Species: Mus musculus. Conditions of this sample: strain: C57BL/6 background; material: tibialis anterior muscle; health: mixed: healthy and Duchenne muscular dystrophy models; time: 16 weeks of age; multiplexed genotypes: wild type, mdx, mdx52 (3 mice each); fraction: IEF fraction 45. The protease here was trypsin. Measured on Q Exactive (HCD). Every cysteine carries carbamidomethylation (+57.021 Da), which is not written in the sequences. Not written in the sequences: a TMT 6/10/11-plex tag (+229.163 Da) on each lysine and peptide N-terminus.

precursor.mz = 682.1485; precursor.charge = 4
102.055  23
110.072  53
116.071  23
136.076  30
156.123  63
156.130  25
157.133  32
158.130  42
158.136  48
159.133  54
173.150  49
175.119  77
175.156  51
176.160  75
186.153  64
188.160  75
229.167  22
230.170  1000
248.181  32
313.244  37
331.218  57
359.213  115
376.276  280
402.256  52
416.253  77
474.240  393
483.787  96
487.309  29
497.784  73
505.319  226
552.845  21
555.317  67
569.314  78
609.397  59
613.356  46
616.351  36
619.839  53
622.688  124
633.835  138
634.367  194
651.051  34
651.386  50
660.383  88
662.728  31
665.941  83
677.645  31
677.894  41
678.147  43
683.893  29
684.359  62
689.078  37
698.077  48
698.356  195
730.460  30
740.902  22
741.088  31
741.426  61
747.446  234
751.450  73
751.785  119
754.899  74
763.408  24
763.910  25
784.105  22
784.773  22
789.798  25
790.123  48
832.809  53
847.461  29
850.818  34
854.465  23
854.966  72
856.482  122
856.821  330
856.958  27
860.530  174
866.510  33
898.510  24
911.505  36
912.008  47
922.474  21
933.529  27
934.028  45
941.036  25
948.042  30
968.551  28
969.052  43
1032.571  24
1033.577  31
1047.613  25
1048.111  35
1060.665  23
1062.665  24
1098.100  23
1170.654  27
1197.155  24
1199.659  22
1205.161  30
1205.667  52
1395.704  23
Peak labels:
m/z 376.276: y1
m/z 505.319: y2
m/z 634.367: y3
m/z 747.446: y4
m/z 860.530: y5
m/z 609.397: y6(2+)
m/z 665.941: y7(2+)
m/z 730.460: y8(2+)
m/z 487.309: y8(3+)
m/z 866.510: y10(2+)
m/z 948.042: y11(2+)
m/z 751.450: y12(3+)
m/z 789.798: y13(3+)
m/z 359.213: b1
m/z 474.240: b2
m/z 416.253: b3(2+)
m/z 497.784: b4(2+)
m/z 569.314: b5(2+)
m/z 633.835: b6(2+)
m/z 1395.704: b7
m/z 698.356: b7(2+)
m/z 754.899: b8(2+)
m/z 933.529: b9(2+)
m/z 622.688: b9(3+)
m/z 660.383: b10(3+)
m/z 698.077: b11(3+)
m/z 741.088: b12(3+)
m/z 784.105: b13(3+)
m/z 616.351: y3-H2O
m/z 331.218: a1
m/z 677.645: prec-H2O(4+)
m/z 677.894: prec-NH3(4+)
m/z 102.055: immonium E
m/z 136.076: immonium Y
m/z 230.170: intact tag
m/z 678.147: prec-NH3(4+) M+1
m/z 741.426: b12(3+) M+1
m/z 751.785: y12(3+) M+1
m/z 934.028: b9(2+) M+1
Proposed peptides: {"EDKYE(me)EEIKLLEEK": "80%", "EDKYEE(me)EIKLLEEK": "5%"}
Too few site-determining ions to place the modification firmly.
Protein match: Tropomyosin beta chain (Tpm2, P58774); Taxon: Mus musculus; Precursor neutral mass: 2724.565 Da